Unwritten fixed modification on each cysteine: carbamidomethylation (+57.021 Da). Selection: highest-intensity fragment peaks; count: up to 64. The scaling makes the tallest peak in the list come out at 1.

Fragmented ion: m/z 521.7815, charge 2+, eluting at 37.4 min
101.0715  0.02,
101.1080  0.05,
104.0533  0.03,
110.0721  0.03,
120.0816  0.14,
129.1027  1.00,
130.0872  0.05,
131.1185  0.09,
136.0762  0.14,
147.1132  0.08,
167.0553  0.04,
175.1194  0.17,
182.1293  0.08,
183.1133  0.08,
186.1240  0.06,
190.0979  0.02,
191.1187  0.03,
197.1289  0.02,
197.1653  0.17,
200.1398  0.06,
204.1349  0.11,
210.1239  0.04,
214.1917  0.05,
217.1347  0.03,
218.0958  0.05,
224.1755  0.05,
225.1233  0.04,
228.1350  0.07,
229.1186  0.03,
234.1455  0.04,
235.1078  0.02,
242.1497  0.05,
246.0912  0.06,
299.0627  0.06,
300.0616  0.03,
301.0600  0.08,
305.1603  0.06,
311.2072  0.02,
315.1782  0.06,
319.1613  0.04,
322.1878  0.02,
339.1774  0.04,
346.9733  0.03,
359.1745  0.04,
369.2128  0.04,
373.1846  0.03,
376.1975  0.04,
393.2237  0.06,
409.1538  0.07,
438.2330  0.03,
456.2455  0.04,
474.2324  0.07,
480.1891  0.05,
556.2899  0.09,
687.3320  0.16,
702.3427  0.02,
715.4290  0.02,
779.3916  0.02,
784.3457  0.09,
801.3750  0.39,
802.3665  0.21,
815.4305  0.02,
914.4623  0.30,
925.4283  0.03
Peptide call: KINMYAFR
Conf.: very high
Mods: none
Calculated monoisotopic mass: 1041.5430 Da
Explained intensity: 38%
Source protein: Leucine-rich repeat domain-containing protein (FUT82_03380, A0A0B7GWD2)
Position in protein: 161-168
Order not fixed by the main ion series: none
Fragment ions:
m/z 175.12: y1
m/z 322.19: y2
m/z 393.22: y3
m/z 556.29: y4
m/z 687.33: y5
m/z 801.38: y6
m/z 914.46: y7
m/z 305.16: y2-NH3
m/z 376.20: y3-NH3
m/z 784.35: y6-NH3
m/z 224.18: b2-H2O
m/z 101.11: a1
m/z 214.19: a2
m/z 359.17: int(INM)
m/z 409.15: int(NMY)
m/z 480.19: int(NMYA)
m/z 104.05: immonium M
m/z 120.08: immonium F
m/z 136.08: immonium Y

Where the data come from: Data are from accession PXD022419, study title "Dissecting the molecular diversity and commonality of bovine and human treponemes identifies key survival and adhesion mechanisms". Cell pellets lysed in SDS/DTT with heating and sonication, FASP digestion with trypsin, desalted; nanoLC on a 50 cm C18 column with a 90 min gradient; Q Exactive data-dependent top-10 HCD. Digestion was done with trypsin. Acquisition instrument: Q Exactive.